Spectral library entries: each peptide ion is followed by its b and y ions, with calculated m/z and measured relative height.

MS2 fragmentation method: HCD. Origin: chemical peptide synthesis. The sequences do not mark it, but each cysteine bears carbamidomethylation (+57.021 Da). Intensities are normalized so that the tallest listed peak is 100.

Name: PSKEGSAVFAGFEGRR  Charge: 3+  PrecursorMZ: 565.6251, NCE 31
```
m_z 157.0972 i 12 assignment b3++
m_z 175.1190 i 9 assignment y1
m_z 185.0921 i 14 assignment b2
m_z 194.6244 i 2 assignment y3++
m_z 313.1870 i 7 assignment b3
m_z 388.2415 i 4 assignment y3
m_z 442.2296 i 6 assignment b4
m_z 499.2511 i 7 assignment b5
m_z 516.2615 i 2 assignment b11++
m_z 519.7776 i 3 assignment y9++
m_z 555.2961 i 5 assignment y10++
m_z 598.8122 i 6 assignment y11++
m_z 627.3229 i 59 assignment y12++
m_z 691.8442 i 100 assignment y13++
m_z 721.3740 i 3 assignment y6
m_z 755.8917 i 47 assignment y14++
m_z 756.3887 i 30 assignment b8
m_z 792.4111 i 4 assignment y7
m_z 799.4077 i 81 assignment y15++
```

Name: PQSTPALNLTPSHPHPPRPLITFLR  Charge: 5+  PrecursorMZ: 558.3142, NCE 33
```
m_z 175.1190 i 7 assignment y1
m_z 226.1186 i 17 assignment b2
m_z 313.1506 i 6 assignment b3
m_z 403.9204 i 2 assignment y10+++
m_z 414.1983 i 29 assignment b4
m_z 449.6067 i 1 assignment y11+++
m_z 481.9576 i 4 assignment y12+++
m_z 508.3242 i 1 assignment y8++
m_z 511.2511 i 2 assignment b5
m_z 527.6439 i 15 assignment y13+++
m_z 556.6546 i 9 assignment y14+++
m_z 556.8506 i 3 assignment y9++
m_z 582.2882 i 42 assignment b6
m_z 589.0056 i 79 assignment y15+++
m_z 605.3770 i 52 assignment y10++
m_z 622.6881 i 48 assignment y16+++
m_z 660.3828 i 5 assignment y17+++
m_z 673.9064 i 11 assignment y11++
m_z 695.3723 i 11 assignment b7
m_z 698.3971 i 10 assignment y18+++
m_z 722.4328 i 100 assignment y12++
m_z 736.0918 i 2 assignment y19+++
m_z 790.9623 i 10 assignment y13++
m_z 809.4152 i 9 assignment b8
m_z 834.4783 i 11 assignment y14++
m_z 859.5400 i 3 assignment y7
m_z 883.0046 i 43 assignment y15++
m_z 933.5285 i 9 assignment y16++
```

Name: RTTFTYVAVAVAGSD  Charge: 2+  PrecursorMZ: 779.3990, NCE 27
```
m_z 134.0448 i 6 assignment y1
m_z 221.0768 i 29 assignment y2
m_z 278.0983 i 16 assignment y3
m_z 349.1354 i 23 assignment y4
m_z 435.2294 i 13 assignment b7++
m_z 448.2038 i 16 assignment y5
m_z 470.7480 i 54 assignment b8++
m_z 506.2722 i 8 assignment b4
m_z 519.2409 i 12 assignment y6
m_z 520.2822 i 89 assignment b9++
m_z 555.8007 i 100 assignment b10++
m_z 605.3350 i 34 assignment b11++
m_z 712.8802 i 10 assignment b14++
m_z 869.4516 i 14 assignment b7
m_z 940.4887 i 35 assignment b8
m_z 1039.5571 i 43 assignment b9
m_z 1110.5942 i 55 assignment b10
m_z 1209.6626 i 37 assignment b11
m_z 1280.6997 i 15 assignment b12
m_z 1337.7212 i 9 assignment b13
```

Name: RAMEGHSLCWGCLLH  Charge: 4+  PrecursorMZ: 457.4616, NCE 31
```
m_z 156.0768 i 100 assignment y1
m_z 191.6261 i 1 assignment y3++
m_z 228.1455 i 3 assignment b2
m_z 269.1608 i 39 assignment y2
m_z 271.6414 i 7 assignment y4++
m_z 300.1521 i 1 assignment y5++
m_z 341.6581 i 46 assignment b6++
m_z 359.1860 i 5 assignment b3
m_z 382.2449 i 22 assignment y3
m_z 385.1741 i 95 assignment b7++
m_z 429.1903 i 1 assignment b11+++
m_z 441.7162 i 31 assignment b8++
m_z 488.2286 i 11 assignment b4
m_z 490.2202 i 1 assignment y12+++
m_z 521.7315 i 36 assignment b9++
m_z 542.2755 i 30 assignment y4
m_z 545.2501 i 21 assignment b5
m_z 599.2970 i 37 assignment y5
m_z 643.2819 i 3 assignment b11++
m_z 682.3090 i 13 assignment b6
m_z 769.3410 i 8 assignment b7
m_z 785.3763 i 4 assignment y6
m_z 882.4250 i 10 assignment b8
```

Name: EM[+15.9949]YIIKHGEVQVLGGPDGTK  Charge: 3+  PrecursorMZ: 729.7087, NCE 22
```
m_z 147.1128 i 7 assignment y1
m_z 248.1605 i 3 assignment y2
m_z 277.0853 i 29 assignment b2
m_z 305.1819 i 20 assignment y3
m_z 440.1486 i 9 assignment b3
m_z 486.2614 i 8 assignment y10++
m_z 517.2617 i 7 assignment y5
m_z 535.7957 i 7 assignment y11++
m_z 553.2327 i 10 assignment b4
m_z 559.2710 i 14 assignment b9++
m_z 574.2831 i 21 assignment y6
m_z 608.8052 i 29 assignment b10++
m_z 631.3046 i 100 assignment y7
m_z 666.3167 i 7 assignment b5
m_z 672.8345 i 41 assignment b11++
m_z 697.3572 i 15 assignment y14++
m_z 722.3687 i 84 assignment b12++
m_z 744.3887 i 98 assignment y8
m_z 761.4046 i 24 assignment y15++
m_z 778.9107 i 58 assignment b13++
m_z 807.4214 i 11 assignment b14++
m_z 817.9467 i 29 assignment y16++
m_z 835.9322 i 4 assignment b15++
m_z 843.4570 i 43 assignment y9
m_z 874.4887 i 19 assignment y17++
m_z 941.9720 i 14 assignment b17++
m_z 956.0204 i 36 assignment y18++
m_z 971.5156 i 22 assignment y10
m_z 1021.0066 i 5 assignment b19++
m_z 1070.5841 i 7 assignment y11
m_z 1216.6030 i 3 assignment b10
m_z 1393.7070 i 3 assignment y14
```

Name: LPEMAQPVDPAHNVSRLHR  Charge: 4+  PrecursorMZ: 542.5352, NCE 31
```
m_z 175.1190 i 10 assignment y1
m_z 211.1441 i 4 assignment b2
m_z 340.1867 i 6 assignment b3
m_z 340.1933 i 6 assignment y8+++
m_z 363.8723 i 1 assignment y9+++
m_z 396.2232 i 19 assignment y10+++
m_z 434.5656 i 3 assignment y11+++
m_z 441.2568 i 3 assignment y7++
m_z 467.5884 i 1 assignment y12+++
m_z 471.2272 i 3 assignment b4
m_z 499.9393 i 9 assignment y13+++
m_z 509.7863 i 10 assignment y8++
m_z 542.6255 i 4 assignment y14+++
m_z 545.3049 i 8 assignment y9++
m_z 593.8312 i 100 assignment y10++
m_z 651.3447 i 33 assignment y11++
m_z 670.3229 i 22 assignment b6
m_z 700.8789 i 6 assignment y12++
m_z 749.4053 i 26 assignment y13++
m_z 813.4346 i 1 assignment y14++
m_z 848.9531 i 2 assignment y15++
m_z 914.4734 i 1 assignment y16++
m_z 981.4710 i 2 assignment b9
```

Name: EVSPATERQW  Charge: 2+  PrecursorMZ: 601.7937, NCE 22
```
m_z 205.0972 i 8 assignment y1
m_z 229.1183 i 21 assignment b2
m_z 316.1503 i 17 assignment b3
m_z 333.1557 i 2 assignment y2
m_z 395.6957 i 1 assignment y6++
m_z 413.2031 i 1 assignment b4
m_z 435.7194 i 5 assignment b8++
m_z 444.2221 i 100 assignment y7++
m_z 484.2402 i 2 assignment b5
m_z 487.7382 i 89 assignment y8++
m_z 489.2568 i 9 assignment y3
m_z 499.7487 i 2 assignment b9++
m_z 537.2723 i 1 assignment y9++
m_z 585.2878 i 1 assignment b6
m_z 618.2994 i 16 assignment y4
m_z 714.3304 i 1 assignment b7
m_z 719.3471 i 22 assignment y5
m_z 790.3842 i 9 assignment y6
m_z 870.4316 i 3 assignment b8
m_z 887.4370 i 64 assignment y7
m_z 974.4690 i 46 assignment y8
m_z 998.4902 i 4 assignment b9
```